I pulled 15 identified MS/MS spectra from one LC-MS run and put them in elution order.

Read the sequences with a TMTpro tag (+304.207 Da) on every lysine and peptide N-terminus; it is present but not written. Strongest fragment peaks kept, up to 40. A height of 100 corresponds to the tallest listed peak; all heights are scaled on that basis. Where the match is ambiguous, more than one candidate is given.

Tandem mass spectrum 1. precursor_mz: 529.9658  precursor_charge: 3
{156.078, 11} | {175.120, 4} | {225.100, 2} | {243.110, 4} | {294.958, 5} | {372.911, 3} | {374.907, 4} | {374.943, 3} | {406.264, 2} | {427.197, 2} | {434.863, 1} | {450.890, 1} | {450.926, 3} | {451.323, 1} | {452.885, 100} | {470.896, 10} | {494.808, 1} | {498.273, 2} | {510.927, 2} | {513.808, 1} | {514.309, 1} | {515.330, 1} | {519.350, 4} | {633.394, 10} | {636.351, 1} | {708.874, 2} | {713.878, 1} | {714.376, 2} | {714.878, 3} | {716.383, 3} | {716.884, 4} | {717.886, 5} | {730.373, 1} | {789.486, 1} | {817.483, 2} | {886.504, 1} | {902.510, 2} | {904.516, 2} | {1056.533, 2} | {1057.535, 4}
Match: ARPAASPAMNAAR
ID confidence: good
Modified residues: only the fixed ones; Chemical formula: C60[13C]7H115N21[15N]2O19S; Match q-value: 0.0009; From protein: Phosphoribosyl pyrophosphate synthetase-associated protein 1 (Prpsap1, B1AT82); Position in protein: 22-34; Precursor neutral mass: 1586.876 Da; Residues whose order the peaks leave open: A1-R2, P3-S6, P7-A8, M9-N10
Peak annotations: 175.120 = y1, 513.808 = b8^2, 514.309 = b8^2 13C, 515.330 = b2-NH3, 636.351 = b10^2, 730.373 = y7, 1056.533 = y11

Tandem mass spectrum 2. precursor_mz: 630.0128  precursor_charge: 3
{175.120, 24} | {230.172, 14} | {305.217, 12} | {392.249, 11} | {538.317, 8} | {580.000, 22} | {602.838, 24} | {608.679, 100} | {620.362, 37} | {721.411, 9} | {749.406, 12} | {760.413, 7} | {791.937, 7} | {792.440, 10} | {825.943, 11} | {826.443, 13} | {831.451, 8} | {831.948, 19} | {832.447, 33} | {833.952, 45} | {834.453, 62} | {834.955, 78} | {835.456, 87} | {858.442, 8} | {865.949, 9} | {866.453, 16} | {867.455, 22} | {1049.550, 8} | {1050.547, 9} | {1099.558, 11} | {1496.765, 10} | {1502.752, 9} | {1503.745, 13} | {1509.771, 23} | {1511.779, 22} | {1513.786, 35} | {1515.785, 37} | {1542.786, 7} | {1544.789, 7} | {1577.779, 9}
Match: SLDEM[Oxidation]EKQQR
ID confidence: good
Modified residues: oxidation on M5; Chemical formula: C66[13C]14H136N18[15N]4O27S; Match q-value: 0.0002; From protein: Splicing factor, proline- and glutamine-rich (Sfpq, Q8VIJ6); Position in protein: 488-497; Precursor neutral mass: 1887.017 Da; Residues whose order the peaks leave open: L2-D3, M5-Q9
Peak annotations: 175.120 = y1, 305.217 = tag ion, 392.249 = b1, 608.679 = prec-CH4SO^3, 620.362 = b3, 721.411 = a4, 749.406 = b4, 832.447 = b5-CH4SO

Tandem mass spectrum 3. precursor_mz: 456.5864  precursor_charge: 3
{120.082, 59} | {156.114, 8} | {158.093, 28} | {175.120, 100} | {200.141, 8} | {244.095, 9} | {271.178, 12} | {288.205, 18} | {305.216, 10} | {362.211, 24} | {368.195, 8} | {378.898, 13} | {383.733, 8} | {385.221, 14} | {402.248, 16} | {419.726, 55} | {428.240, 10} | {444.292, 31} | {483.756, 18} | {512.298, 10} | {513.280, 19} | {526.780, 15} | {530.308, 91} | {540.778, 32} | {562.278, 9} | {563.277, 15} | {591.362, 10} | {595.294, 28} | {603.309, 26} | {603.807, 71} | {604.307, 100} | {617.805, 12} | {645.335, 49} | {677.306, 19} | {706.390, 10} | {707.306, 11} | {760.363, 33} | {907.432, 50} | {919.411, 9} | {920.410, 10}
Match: RFDDQNLR
ID confidence: firm
Modified residues: only the fixed ones; Chemical formula: C52[13C]7H95N17[15N]2O18; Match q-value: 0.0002; From protein: Isoform 3 of Formin-like protein 2 (Fmnl2, A2APV2-3); Position in protein: 1075-1082; Precursor neutral mass: 1366.737 Da; Residues whose order the peaks leave open: none
Peak annotations: 120.082 = immonium F, 158.093 = y1-NH3, 175.120 = y1, 244.095 = int(DQ), 271.178 = y2-NH3, 288.205 = y2, 305.216 = tag ion, 362.211 = b3^2, 385.221 = y3-NH3, 402.248 = y3, 419.726 = b4^2, 483.756 = b5^2, 512.298 = y4-H2O, 513.280 = y4-NH3, 530.308 = y4, 540.778 = b6^2, 591.362 = b2-NH3, 645.335 = y5, 706.390 = b3-NH3, 760.363 = y6, 907.432 = y7

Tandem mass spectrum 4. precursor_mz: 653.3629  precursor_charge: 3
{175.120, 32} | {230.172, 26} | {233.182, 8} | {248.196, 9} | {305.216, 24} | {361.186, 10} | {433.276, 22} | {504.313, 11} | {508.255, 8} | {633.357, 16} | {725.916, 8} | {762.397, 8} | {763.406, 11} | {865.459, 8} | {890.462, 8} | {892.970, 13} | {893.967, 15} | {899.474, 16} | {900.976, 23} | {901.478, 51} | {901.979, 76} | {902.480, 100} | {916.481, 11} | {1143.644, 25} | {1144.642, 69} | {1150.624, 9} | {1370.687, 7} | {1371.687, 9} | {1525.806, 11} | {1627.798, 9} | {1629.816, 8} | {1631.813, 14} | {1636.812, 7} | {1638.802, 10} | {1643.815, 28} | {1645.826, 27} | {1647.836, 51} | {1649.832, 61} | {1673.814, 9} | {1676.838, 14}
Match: QAEEQQKFGER
ID confidence: firm
Modified residues: only the fixed ones; Chemical formula: C72[13C]14H138N20[15N]4O27; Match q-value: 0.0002; From protein: Tyrosine-protein phosphatase non-receptor type 23 (Ptpn23, Q6PB44); Position in protein: 259-269; Precursor neutral mass: 1957.067 Da; Residues whose order the peaks leave open: Q6-K7, G9-E10
Peak annotations: 175.120 = y1, 305.216 = tag ion, 361.186 = y3, 433.276 = b1, 504.313 = b2, 508.255 = y4, 633.357 = b3, 725.916 = b7^2, 762.397 = b4, 763.406 = y10^2, 890.462 = b5, 1525.806 = y10

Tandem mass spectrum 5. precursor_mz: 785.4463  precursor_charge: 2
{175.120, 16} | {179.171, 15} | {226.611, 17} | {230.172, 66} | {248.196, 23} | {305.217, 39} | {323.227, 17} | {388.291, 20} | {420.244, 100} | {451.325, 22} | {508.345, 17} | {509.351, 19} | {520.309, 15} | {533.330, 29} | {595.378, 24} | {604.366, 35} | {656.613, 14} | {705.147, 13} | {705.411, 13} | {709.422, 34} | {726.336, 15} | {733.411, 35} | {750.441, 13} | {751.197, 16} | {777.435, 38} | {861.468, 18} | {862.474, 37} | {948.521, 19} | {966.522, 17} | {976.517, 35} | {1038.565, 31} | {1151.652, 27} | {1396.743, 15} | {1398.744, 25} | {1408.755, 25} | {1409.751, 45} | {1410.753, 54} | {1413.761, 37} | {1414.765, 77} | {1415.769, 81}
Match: DLAEQNSGK
ID confidence: firm
Modified residues: only the fixed ones; Chemical formula: C54[13C]14H114N14[15N]4O23; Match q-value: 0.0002; From protein: VWFA and cache domain-containing protein 1 (Cachd1, Q6PDJ1); Position in protein: 413-421; Precursor neutral mass: 1568.878 Da; Residues whose order the peaks leave open: none
Peak annotations: 305.217 = tag ion, 420.244 = b1, 451.325 = y1, 508.345 = y2, 533.330 = b2, 595.378 = y3, 604.366 = b3, 705.411 = a4, 709.422 = y4, 733.411 = b4, 861.468 = b5, 948.521 = y6-H2O, 966.522 = y6

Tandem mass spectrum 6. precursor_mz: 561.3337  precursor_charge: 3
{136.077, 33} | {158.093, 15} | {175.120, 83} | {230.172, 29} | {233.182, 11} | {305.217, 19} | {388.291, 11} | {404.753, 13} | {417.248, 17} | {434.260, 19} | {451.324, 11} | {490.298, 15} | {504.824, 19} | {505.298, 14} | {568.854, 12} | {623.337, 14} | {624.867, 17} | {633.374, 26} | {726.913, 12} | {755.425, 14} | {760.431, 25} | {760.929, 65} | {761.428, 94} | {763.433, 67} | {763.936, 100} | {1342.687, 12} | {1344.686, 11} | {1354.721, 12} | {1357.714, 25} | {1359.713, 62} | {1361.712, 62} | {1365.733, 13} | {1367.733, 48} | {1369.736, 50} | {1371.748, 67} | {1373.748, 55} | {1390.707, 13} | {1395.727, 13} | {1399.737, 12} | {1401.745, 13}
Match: EAAKQELER
ID confidence: firm
Modified residues: only the fixed ones; Chemical formula: C60[13C]14H126N16[15N]4O23; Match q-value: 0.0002; Precursor neutral mass: 1680.979 Da; Residues whose order the peaks leave open: A3-K4, L7-E8
Peak annotations: 158.093 = y1-NH3, 175.120 = y1, 305.217 = tag ion, 417.248 = y3, 434.260 = b1, 504.824 = b4^2, 505.298 = b2, 568.854 = b5^2, 624.867 = y8^2, 633.374 = b6^2

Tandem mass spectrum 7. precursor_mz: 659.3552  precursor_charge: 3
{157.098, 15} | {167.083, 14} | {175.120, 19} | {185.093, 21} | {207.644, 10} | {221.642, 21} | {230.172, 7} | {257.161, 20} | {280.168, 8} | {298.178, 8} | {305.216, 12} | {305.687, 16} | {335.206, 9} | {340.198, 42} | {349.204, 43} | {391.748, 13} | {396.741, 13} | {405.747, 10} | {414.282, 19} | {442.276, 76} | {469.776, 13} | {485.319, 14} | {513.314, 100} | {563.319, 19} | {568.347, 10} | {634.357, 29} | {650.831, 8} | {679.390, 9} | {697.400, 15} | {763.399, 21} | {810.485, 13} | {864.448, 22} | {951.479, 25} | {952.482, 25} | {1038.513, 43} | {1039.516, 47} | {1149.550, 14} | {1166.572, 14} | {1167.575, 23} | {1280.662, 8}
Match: HAPSLQSSTEASSITR
ID confidence: firm
Modified residues: only the fixed ones; Chemical formula: C76[13C]7H139N23[15N]2O30; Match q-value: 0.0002; From protein: Ral GTPase activating protein, alpha subunit 1 (Ralgapa1, A0A2I3BRX9); Position in protein: 822-837; Precursor neutral mass: 1975.044 Da; Residues whose order the peaks leave open: S12-T15
Peak annotations: 157.098 = int(PS-CO), 167.083 = int(PS-H2O), 175.120 = y1, 185.093 = int(PS), 221.642 = b1^2, 257.161 = b2^2, 280.168 = int(PSL-H2O), 298.178 = int(PSL), 305.216 = tag ion, 305.687 = b3^2, 340.198 = b4-H2O^2, 349.204 = b4^2, 396.741 = b5-H2O^2, 405.747 = b5^2, 414.282 = a1, 442.276 = b1, 469.776 = b6^2, 485.319 = a2, 513.314 = b2, 563.319 = y5, 634.357 = y6, 679.390 = b4-H2O, 697.400 = b4, 763.399 = y7, 810.485 = b5, 864.448 = y8, 951.479 = y9, 952.482 = y9 13C, 1038.513 = y10, 1039.516 = y10 13C, 1149.550 = y11-NH3, 1166.572 = y11

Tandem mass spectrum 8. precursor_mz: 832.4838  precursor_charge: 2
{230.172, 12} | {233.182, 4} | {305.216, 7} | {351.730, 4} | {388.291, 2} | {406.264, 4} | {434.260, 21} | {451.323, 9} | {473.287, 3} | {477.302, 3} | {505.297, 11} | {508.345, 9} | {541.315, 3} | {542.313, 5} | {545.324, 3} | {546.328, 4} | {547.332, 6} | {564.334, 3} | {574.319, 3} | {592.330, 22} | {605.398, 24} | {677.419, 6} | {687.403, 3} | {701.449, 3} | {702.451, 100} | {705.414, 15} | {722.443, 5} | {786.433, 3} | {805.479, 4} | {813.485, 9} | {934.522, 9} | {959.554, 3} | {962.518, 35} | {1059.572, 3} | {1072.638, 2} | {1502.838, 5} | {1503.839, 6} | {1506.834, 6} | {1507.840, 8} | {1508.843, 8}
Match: EASLQEPPGK
ID confidence: firm
Modified residues: only the fixed ones; Chemical formula: C61[13C]14H124N14[15N]4O23; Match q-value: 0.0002; From protein: Microtubule-associated protein tau (Mapt, P10637); Position in protein: 323-332; Precursor neutral mass: 1662.953 Da; Residues whose order the peaks leave open: Q5-E6
Peak annotations: 305.216 = tag ion, 406.264 = a1, 434.260 = b1, 451.323 = y1, 477.302 = a2, 505.297 = b2, 508.345 = y2, 564.334 = a3, 574.319 = b3-H2O, 592.330 = b3, 605.398 = y3, 677.419 = a4, 687.403 = b4-H2O, 702.451 = y4, 705.414 = b4, 813.485 = y5-H2O, 934.522 = a6, 959.554 = y6, 962.518 = b6, 1059.572 = b7, 1072.638 = y7

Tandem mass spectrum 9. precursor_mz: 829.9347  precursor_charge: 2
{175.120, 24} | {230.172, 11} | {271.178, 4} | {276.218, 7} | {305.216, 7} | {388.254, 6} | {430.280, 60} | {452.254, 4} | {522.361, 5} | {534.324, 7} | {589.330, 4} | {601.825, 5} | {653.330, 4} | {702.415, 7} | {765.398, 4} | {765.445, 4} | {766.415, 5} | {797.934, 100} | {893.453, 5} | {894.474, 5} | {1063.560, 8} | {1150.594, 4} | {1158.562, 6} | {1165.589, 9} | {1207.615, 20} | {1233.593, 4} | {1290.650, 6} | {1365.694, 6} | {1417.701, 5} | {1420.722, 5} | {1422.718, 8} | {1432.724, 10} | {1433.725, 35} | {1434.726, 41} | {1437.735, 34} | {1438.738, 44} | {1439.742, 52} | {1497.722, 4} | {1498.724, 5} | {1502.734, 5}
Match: M[Oxidation]GSGIQYGDAALR
ID confidence: firm
Modified residues: oxidation on M1; Chemical formula: C64[13C]7H116N18[15N]2O23S; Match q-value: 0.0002; From protein: Ras-related protein Rab-4A (Rab4a, P56371); Position in protein: 188-200; Precursor neutral mass: 1657.855 Da; Residues whose order the peaks leave open: Y7-D9, A10-L12
Peak annotations: 175.120 = y1, 271.178 = y2-NH3, 305.216 = tag ion, 430.280 = y4, 452.254 = b1, 589.330 = b4-CH4SO, 653.330 = b4, 702.415 = b5-CH4SO, 765.398 = y7, 766.415 = b5, 797.934 = prec-CH4SO^2, 893.453 = y8, 894.474 = b6, 1063.560 = y10, 1150.594 = y11, 1165.589 = b9-CH4SO, 1207.615 = y12

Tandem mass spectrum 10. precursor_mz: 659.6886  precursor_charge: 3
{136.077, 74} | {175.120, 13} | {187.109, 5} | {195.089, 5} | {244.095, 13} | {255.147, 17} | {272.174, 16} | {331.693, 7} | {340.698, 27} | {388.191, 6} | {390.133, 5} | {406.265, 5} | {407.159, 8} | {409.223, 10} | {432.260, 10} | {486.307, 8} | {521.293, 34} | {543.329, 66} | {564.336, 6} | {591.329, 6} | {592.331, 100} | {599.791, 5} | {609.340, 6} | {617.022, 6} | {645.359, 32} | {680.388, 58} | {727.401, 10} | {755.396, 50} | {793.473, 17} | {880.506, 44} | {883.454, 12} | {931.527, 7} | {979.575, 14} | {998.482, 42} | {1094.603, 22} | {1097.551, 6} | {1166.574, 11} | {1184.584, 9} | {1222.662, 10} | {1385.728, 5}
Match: TDAYQDVSIHGTLPR
ID confidence: firm
Modified residues: only the fixed ones; Chemical formula: C80[13C]7H138N22[15N]2O28; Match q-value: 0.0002; From protein: Breast cancer anti-estrogen resistance protein 3 homolog (Bcar3, Q9QZK2); Position in protein: 39-53; Precursor neutral mass: 1976.044 Da; Residues whose order the peaks leave open: T12-L13
Peak annotations: 136.077 = immonium Y, 175.120 = y1, 187.109 = int(VS), 195.089 = int(HG), 244.095 = int(QD), 255.147 = y2-NH3, 272.174 = y2, 331.693 = y6-H2O^2, 340.698 = y6^2, 406.265 = b1, 407.159 = int(YQD), 409.223 = int(IHGT), 486.307 = y4, 521.293 = b2, 543.329 = y5, 564.336 = a3, 592.331 = b3, 680.388 = y6, 727.401 = a4, 755.396 = b4, 793.473 = y7, 880.506 = y8, 883.454 = b5, 979.575 = y9, 998.482 = b6, 1094.603 = y10, 1097.551 = b7, 1166.574 = b8-H2O, 1184.584 = b8, 1222.662 = y11, 1385.728 = y12

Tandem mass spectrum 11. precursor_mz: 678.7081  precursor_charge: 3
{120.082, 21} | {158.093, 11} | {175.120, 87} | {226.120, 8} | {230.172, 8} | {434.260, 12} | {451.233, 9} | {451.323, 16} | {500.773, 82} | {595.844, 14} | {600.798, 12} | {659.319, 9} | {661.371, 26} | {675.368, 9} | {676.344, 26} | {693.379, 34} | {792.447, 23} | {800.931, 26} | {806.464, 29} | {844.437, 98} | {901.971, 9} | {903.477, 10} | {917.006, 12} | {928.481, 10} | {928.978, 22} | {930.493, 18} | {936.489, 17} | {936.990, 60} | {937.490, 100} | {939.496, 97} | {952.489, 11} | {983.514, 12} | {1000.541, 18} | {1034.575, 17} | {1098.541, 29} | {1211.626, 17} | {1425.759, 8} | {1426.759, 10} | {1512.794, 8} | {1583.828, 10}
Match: EASTLIDRPAPQFER
ID confidence: firm
Modified residues: only the fixed ones; Chemical formula: C83[13C]7H145N23[15N]2O28; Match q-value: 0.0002; From protein: Band 4.1-like protein 2 (Epb41l2, O70318); Position in protein: 520-534; Precursor neutral mass: 2033.102 Da; Residues whose order the peaks leave open: A2-T4, I6-D7, P9-A10, P11-Q12, F13-E14
Peak annotations: 120.082 = immonium F, 158.093 = y1-NH3, 175.120 = y1, 226.120 = y3^2, 434.260 = b1, 451.233 = y3, 500.773 = y8^2, 595.844 = b8^2, 659.319 = y5-NH3, 675.368 = b4-H2O, 676.344 = y5, 693.379 = b4, 792.447 = b12^2, 800.931 = y14^2, 806.464 = b5, 844.437 = y7, 930.493 = b14^2, 983.514 = y8-NH3, 1000.541 = y8, 1034.575 = b7, 1098.541 = y9-NH3, 1211.626 = y10-NH3, 1425.759 = y12-NH3, 1426.759 = y12-NH3 13C, 1512.794 = y13-NH3, 1583.828 = y14-NH3

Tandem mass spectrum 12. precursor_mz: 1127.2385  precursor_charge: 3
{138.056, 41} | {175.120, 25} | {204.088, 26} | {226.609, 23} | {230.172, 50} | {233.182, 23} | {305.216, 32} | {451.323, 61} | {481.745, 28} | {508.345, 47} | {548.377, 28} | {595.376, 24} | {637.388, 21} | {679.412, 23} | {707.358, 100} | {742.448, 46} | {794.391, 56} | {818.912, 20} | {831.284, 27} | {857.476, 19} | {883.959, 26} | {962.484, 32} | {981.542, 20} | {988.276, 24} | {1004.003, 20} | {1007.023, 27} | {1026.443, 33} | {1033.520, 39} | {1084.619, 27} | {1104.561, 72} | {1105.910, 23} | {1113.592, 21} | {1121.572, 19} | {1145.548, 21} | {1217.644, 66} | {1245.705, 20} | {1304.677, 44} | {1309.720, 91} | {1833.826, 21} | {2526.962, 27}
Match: TEGDSPAAALSPQM[Oxidation]HQEPVQQDFSGK
ID confidence: firm
Modified residues: oxidation on M14; Chemical formula: C132[13C]14H229N35[15N]4O50S; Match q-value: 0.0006; From protein: Ankyrin-2 (Ank2, Q8C8R3); Position in protein: 3682-3707; Precursor neutral mass: 3378.694 Da; Residues whose order the peaks leave open: T1-D4, P6-A7, P12-E17, P18-V19
Peak annotations: 305.216 = tag ion, 451.323 = y1, 508.345 = y2, 595.376 = y3, 707.358 = b4, 742.448 = y4, 794.391 = b5, 857.476 = y5, 962.484 = b7, 1033.520 = b8, 1104.561 = b9, 1105.910 = prec-CH4SO^3, 1113.592 = y7, 1121.572 = prec-NH3^3, 1217.644 = b10, 1304.677 = b11, 1309.720 = y9

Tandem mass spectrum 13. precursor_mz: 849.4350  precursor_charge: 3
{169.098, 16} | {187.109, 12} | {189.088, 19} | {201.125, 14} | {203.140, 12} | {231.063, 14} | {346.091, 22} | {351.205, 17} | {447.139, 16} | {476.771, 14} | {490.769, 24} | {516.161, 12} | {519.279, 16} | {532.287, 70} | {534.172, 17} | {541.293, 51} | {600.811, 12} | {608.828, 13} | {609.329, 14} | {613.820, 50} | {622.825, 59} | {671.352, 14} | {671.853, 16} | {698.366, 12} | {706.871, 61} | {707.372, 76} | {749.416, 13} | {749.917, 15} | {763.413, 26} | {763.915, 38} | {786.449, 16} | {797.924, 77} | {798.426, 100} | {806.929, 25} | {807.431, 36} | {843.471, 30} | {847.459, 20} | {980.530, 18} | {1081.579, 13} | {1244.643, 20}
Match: HSASVGHTYPAISVVSTDDDLA
ID confidence: good
Modified residues: only the fixed ones; Chemical formula: C104[13C]7H173N27[15N]2O39; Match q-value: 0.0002; From protein: Very low-density lipoprotein receptor (Vldlr, P98156); Position in protein: 852-873; Precursor neutral mass: 2545.283 Da; Residues whose order the peaks leave open: H1-V5, V14-D20, L21-A22
Peak annotations: 169.098 = int(PA), 187.109 = int(SV), 189.088 = int(ST), 201.125 = int(IS), 203.140 = y2, 231.063 = int(DD), 346.091 = int(DDD), 447.139 = int(TDDD), 490.769 = b7^2, 532.287 = b8-H2O^2, 541.293 = b8^2, 613.820 = b9-H2O^2, 622.825 = b9^2, 671.352 = b10^2, 671.853 = b10^2 13C, 706.871 = b11^2, 707.372 = b11^2 13C, 763.413 = b12^2, 763.915 = b12^2 13C, 786.449 = b5, 797.924 = b13-H2O^2, 798.426 = b13-H2O^2 13C, 806.929 = b13^2, 807.431 = b13^2 13C, 843.471 = b6, 847.459 = b14-H2O^2, 980.530 = b7, 1081.579 = b8, 1244.643 = b9

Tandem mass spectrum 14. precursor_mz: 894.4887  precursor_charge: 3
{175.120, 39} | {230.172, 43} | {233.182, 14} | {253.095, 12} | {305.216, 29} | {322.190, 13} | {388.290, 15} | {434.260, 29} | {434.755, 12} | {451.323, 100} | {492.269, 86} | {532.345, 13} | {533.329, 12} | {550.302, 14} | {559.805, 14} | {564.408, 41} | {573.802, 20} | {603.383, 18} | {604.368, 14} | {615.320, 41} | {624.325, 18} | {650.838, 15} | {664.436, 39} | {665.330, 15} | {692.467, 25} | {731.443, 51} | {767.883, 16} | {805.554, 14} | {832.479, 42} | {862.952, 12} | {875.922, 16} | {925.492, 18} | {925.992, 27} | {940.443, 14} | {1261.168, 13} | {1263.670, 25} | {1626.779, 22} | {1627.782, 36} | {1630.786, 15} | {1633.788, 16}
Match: EVALDAPSPDRTPEVSFDK
ID confidence: good
Modified residues: only the fixed ones; Chemical formula: C106[13C]14H191N25[15N]4O39; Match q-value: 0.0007; From protein: Complex I intermediate-associated protein 30, mitochondrial (Ndufaf1, Q9CWX2); Position in protein: 67-85; Precursor neutral mass: 2680.444 Da; Residues whose order the peaks leave open: L4-D5, A6-D18
Peak annotations: 305.216 = tag ion, 434.260 = b1, 451.323 = y1, 533.329 = b2, 604.368 = b3, 832.479 = b5, 925.492 = y14^2, 925.992 = y14^2 13C
Looks chimeric with: VQAQHDYTATDTDELQLK/3 at m/z 895.49, with 532.345 = b2, 564.408 = y2, 603.383 = b3, 692.467 = y3, 731.443 = b4, 805.554 = y4

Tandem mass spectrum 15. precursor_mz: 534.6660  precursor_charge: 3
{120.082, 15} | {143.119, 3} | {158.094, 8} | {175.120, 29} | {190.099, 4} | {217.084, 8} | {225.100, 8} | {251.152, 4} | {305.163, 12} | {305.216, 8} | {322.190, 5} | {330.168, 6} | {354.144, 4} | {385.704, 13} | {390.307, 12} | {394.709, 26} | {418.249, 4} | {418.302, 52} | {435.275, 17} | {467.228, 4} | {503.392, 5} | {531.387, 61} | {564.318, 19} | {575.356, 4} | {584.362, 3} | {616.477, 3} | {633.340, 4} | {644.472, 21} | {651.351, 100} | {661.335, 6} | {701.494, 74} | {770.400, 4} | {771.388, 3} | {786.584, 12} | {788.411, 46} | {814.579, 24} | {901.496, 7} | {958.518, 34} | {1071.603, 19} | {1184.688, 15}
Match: LLLGLHSELFR
ID confidence: firm
Modified residues: only the fixed ones; Chemical formula: C69[13C]7H125N17[15N]2O18; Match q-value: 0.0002; From protein: BTB/POZ domain-containing protein 17 (Btbd17, Q9DB72); Position in protein: 85-95; Precursor neutral mass: 1600.976 Da; Residues whose order the peaks leave open: none
Peak annotations: 120.082 = immonium F, 158.094 = y1-NH3, 175.120 = y1, 217.084 = int(SE), 225.100 = int(HS), 251.152 = int(LH), 305.163 = y2-NH3, 305.216 = tag ion, 322.190 = y2, 330.168 = int(SEL), 354.144 = int(HSE), 385.704 = y6-H2O^2, 390.307 = a1, 394.709 = y6^2, 418.249 = y3-NH3, 418.302 = b1, 435.275 = y3, 467.228 = int(LHSE), 503.392 = a2, 531.387 = b2, 564.318 = y4, 575.356 = b8-H2O^2, 584.362 = b8^2, 616.477 = a3, 633.340 = y5-H2O, 644.472 = b3, 651.351 = y5, 701.494 = b4, 770.400 = y6-H2O, 771.388 = y6-NH3, 786.584 = a5, 788.411 = y6, 814.579 = b5, 901.496 = y7, 958.518 = y8, 1071.603 = y9, 1184.688 = y10

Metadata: The sample analysed here came from Mus musculus. The sample: run type: fraction series; material: cerebellum; fraction: 54. Protein cleavage by trypsin. The instrument in this experiment was Orbitrap Exploris 480; ions were fragmented by HCD.